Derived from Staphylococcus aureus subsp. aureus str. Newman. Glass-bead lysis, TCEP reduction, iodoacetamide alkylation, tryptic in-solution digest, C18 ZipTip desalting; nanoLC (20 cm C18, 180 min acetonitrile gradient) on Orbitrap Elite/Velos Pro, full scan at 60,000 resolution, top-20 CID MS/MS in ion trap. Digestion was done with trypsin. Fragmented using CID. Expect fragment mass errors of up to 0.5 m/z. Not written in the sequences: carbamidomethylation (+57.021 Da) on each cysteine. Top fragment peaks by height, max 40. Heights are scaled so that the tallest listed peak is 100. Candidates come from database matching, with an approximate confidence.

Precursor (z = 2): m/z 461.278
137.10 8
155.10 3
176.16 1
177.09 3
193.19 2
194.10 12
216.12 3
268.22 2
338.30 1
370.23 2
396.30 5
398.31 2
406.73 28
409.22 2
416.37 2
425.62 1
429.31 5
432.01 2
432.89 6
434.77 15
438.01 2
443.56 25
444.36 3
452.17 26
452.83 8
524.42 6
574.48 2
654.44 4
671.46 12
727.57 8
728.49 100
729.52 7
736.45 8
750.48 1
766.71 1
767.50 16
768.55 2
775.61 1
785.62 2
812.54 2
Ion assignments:
155.10: y1 +K[+8.0142]
396.30: y4 +GAI
524.42: y5 +Q
671.46: y6 +F
728.49: y7 +G
432.89: y8 2+ +K[+8.0142]
194.10: b2 +GK[+8.0142]
398.31: b4 +GF
767.50: b8
137.10: y1-H2O
177.09: b2-NH3
452.17: p-H2O 2+
729.52: y7 13C
768.55: b8 13C
Sequences that fit: {"GK[+8.0142]GFQGAIK[+8.0142]": "99%"}
Modified residues: a heavy SILAC label on K2 and a heavy SILAC label on K9
Theoretical neutral mass: 920.5414 Da
Source protein: Large ribosomal subunit protein uL3 (rplC, A6QJ92)
Protein positions: 124-132
Protein's organism: Staphylococcus aureus
Precursor neutral mass: 920.541 Da
Residues whose order the peaks leave open: G6-I8